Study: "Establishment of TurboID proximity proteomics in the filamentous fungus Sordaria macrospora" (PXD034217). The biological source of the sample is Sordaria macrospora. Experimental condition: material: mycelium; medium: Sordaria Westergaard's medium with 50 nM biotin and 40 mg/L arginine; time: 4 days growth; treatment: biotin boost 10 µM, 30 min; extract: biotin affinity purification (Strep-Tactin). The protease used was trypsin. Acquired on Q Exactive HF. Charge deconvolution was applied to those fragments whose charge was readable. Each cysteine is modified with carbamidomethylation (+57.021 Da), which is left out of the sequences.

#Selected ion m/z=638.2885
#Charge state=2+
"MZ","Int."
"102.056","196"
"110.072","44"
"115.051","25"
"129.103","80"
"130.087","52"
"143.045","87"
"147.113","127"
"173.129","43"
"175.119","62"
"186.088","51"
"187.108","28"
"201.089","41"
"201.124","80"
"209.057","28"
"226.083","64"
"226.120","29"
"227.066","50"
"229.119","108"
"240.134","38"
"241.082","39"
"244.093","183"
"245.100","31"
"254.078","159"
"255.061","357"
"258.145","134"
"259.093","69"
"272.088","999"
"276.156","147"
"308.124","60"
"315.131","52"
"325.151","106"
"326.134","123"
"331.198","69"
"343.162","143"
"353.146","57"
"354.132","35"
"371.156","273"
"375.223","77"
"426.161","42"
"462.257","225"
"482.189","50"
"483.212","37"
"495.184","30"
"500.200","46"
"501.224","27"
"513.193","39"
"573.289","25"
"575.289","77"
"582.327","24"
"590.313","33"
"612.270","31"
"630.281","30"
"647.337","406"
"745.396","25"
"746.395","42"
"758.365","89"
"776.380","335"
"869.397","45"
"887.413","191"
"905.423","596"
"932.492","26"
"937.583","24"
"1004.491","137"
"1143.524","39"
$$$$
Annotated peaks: b2 at 272.088 | y8 at 905.423 | y6 at 647.337 | b2-NH3 at 255.061 | y7 at 776.380 | b3 at 371.156 | y4 at 462.257 | immonium E at 102.056 | y8-H2O at 887.413 | a2 at 244.093 | b2-H2O at 254.078 | y2 at 276.156 | a3 at 343.162 | y9 at 1004.491 | y2-H2O at 258.145 | y1 at 147.113 | int(EV) at 229.119 | y7-H2O at 758.365 | b1 at 143.045 | int(EV-CO) at 201.124 | y1-H2O at 129.103 | y3 at 375.223 | int(EE) at 259.093 | b3-H2O at 353.146 | y1-NH3 at 130.087 | int(EGQ) at 315.131 | int(GQ) at 186.088 | b4-H2O at 482.189 | b4 at 500.200 | int(EE-H2O) at 241.082 | b3-NH3 at 354.132 | y5 at 590.313 | int(SV) at 187.108 | y5-NH3 at 573.289 | a1 at 115.051
Call: [Formyl]-NEVEEGQSVEK - uncertain
Precursor neutral mass: 1274.562 Da